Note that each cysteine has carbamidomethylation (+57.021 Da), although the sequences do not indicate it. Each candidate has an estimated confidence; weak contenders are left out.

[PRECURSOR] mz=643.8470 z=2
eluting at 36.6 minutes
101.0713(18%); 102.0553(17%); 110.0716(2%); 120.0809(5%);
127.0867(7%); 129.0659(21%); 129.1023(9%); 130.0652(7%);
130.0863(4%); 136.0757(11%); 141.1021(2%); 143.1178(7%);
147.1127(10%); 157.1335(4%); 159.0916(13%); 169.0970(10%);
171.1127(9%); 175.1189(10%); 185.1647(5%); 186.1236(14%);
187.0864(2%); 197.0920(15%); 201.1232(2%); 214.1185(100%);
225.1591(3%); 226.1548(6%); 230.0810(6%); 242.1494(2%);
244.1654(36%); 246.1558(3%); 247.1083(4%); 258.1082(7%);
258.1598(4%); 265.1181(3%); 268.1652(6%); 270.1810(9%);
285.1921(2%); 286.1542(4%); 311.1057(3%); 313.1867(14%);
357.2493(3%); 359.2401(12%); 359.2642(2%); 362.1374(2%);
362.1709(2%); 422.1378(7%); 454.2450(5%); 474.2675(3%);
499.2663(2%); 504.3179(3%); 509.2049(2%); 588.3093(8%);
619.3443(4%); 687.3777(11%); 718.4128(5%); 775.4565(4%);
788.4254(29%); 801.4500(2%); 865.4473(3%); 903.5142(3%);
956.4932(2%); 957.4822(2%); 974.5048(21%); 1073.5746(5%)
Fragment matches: immonium W (159.0916), y1 (175.1189), a2 (186.1236), b2-NH3 (197.0920), TV internal (201.1232), b2 (214.1185), y2 (246.1558), VW-CO internal (258.1598), a3 (285.1921), VW internal (286.1542), b3 (313.1867), y3 (359.2401), y4 (474.2675), b4 (499.2663), y5 (588.3093), y6 (687.3777), y7 (788.4254), y8-H2O (956.4932), y8-NH3 (957.4822), y8 (974.5048), y9 (1073.5746)
Match: VNVWTVNDLAR
P(correct): 0.99
Modified residues: none; Elemental formula: C57H91N17O17; Matched intensity: 50%; Bond coverage: 9 of 10; Protein match: Glycerophosphoryl diester phosphodiesterase (VSAL_II0337, B6EQW1); Location: 209-219
Likely co-fragmented peptide: GAEYM(ox)VDFLPK [z=2] - b2 (129.0659), y1 (147.1127), y2 (244.1654), b3 (258.1082), y3 (357.2493), y4 (504.3179), y5 (619.3443), y6 (718.4128), y7 (865.4473)

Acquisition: Sample organism: Aliivibrio salmonicida LFI1238. Conditions of this sample: strain: LFI1238; medium: minimal medium with 1% beta-chitin as sole carbon source; time: mid-exponential phase. Proteolysis: trypsin. Instrument: Q Exactive (fragmentation by HCD).